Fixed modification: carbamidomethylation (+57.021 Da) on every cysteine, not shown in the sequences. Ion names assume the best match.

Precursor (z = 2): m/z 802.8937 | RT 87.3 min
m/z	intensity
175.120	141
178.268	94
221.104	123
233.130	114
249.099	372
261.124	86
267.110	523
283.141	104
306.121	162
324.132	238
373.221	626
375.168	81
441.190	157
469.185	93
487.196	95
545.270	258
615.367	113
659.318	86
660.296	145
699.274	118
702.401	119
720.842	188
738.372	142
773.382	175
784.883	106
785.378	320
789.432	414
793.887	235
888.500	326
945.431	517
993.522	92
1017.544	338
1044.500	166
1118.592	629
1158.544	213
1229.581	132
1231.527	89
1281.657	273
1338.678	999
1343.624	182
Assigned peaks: 175.12 is y(1) | 615.37 is y(5) | 702.40 is y(6) | 789.43 is y(7) | 888.50 is y(8) | 1017.54 is y(9) | 1118.59 is y(10) | 1281.66 is y(11) | 1338.68 is y(12) | 738.37 is y(13)++ | 267.11 is b(2) | 324.13 is b(3) | 487.20 is b(4) | 249.10 is b(2)-H2O | 306.12 is b(3)-H2O | 469.19 is b(4)-H2O | 699.27 is b(6)-H2O | 793.89 is parent-H2O++
Interpretation: EHGYTEVSSPLMVR, high, 99%
Formula: C69H109N19O23S; Bond coverage: 10 of 13; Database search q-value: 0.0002; Taxon: Rhizobium etli; Measured neutral mass: 1603.773 Da; Order not fixed by the main ion series: P10-V13
Likely interfering peptide: YPNANVGDLDGDPTR, charge 2, m/z 802.37; its peaks: 261.12 is b(2) | 373.22 is y(3) | 375.17 is b(3) | 545.27 is y(5) | 659.32 is b(6) | 660.30 is y(6) | 773.38 is y(7) | 945.43 is y(9) | 1044.50 is y(10) | 1158.54 is y(11) | 1229.58 is y(12) | 1231.53 is b(12) | 1343.62 is y(13)

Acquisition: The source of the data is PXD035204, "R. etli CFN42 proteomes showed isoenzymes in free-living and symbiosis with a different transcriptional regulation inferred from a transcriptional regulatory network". Material from Rhizobium etli CFN 42 was analysed. The digestion used trypsin. How were the spectra acquired? On LTQ, using HCD.